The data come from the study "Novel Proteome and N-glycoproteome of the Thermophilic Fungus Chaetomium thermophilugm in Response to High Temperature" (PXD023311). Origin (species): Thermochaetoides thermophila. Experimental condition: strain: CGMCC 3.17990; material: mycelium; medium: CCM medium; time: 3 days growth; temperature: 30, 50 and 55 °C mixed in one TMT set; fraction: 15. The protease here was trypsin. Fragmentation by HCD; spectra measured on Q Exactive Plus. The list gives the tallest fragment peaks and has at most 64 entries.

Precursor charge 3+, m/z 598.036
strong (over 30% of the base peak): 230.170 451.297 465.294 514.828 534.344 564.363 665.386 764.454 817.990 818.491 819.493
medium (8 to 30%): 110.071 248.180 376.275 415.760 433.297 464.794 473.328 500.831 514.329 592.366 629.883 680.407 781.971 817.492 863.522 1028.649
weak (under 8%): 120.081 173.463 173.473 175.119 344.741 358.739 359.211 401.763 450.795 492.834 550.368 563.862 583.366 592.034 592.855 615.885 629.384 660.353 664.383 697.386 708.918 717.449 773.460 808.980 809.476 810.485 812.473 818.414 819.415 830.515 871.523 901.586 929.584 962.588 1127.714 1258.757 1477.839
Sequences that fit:
#1 (+229.16)-EK(+229.16)NVVVMTGK(+229.16) [confident, 99%]
Elemental formula: C71[13C]12H145N16[15N]3O21S | Theoretical neutral mass: 1791.0897 Da | Matched intensity: 59% | Bonds covered: 9 of 9 | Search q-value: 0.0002 | From protein: Thiamine biosynthetic bifunctional enzyme-like protein (CTHT_0024040, G0S545) | Position in protein: 426-435 | Observed mass: 1791.086 Da
Fragment assignments: 230.170 = intact tag, 358.739 = b2++, 359.211 = b1, 376.275 = y1, 415.760 = b3++, 433.297 = y2, 465.294 = b4++, 514.828 = b5++, 534.344 = y3, 564.363 = b6++, 592.034 = prec-H2O+++, 592.366 = prec-NH3+++, 629.883 = b7++, 665.386 = y4, 680.407 = b8++, 708.918 = b9++, 717.449 = y9++, 764.454 = y5, 830.515 = b3, 863.522 = y6, 901.586 = a4, 929.584 = b4, 962.588 = y7, 1028.649 = b5, 1127.714 = b6, 1258.757 = b7